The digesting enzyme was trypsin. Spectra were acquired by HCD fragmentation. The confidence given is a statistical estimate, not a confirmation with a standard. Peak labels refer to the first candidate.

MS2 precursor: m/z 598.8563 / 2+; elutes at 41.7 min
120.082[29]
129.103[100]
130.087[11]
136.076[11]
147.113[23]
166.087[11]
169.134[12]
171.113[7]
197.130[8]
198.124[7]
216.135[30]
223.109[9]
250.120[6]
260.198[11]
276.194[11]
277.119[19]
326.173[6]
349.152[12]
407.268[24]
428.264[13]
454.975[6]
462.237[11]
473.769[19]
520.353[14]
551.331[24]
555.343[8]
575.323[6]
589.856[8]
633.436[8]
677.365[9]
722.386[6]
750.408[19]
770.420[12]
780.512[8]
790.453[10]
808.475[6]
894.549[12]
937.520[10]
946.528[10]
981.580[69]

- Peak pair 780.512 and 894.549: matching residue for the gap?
  The residue matching the gap of 114.037 is asparagine (N), residue mass 114.043.

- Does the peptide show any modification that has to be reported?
  No modification to report.

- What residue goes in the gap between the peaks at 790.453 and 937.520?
  The observed gap, 147.067, agrees with the residue mass of phenylalanine (F), 147.068.

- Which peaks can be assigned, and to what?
  129.103: y(1)-H2O, 981.580: y(8), 216.135: b(2), 120.082: imm F, 407.268: y(3), 147.113: y(1), 520.353: y(4), 894.549: y(7), 349.152: int SNF, 130.087: y(1)-NH3, 260.198: y(2), 462.237: int SNFI, 937.520: b(8), 790.453: b(7), 677.365: b(6), 633.436: y(5), 780.512: y(6), 589.856: prec-H2O++, 555.343: y(9)++, 198.124: b(2)-H2O

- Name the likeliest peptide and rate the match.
  SKSNFIIFLK
ID confidence: 0.99

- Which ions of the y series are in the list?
  y1, y2, y3, y4, y5, y6, y7, y8 and y9.

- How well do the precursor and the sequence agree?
  The expected m/z is 598.8555, making the error +1.3 ppm.

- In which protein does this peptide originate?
  P2Y purinoceptor 12 (P2RY12, Q9H244), residues 55 to 64.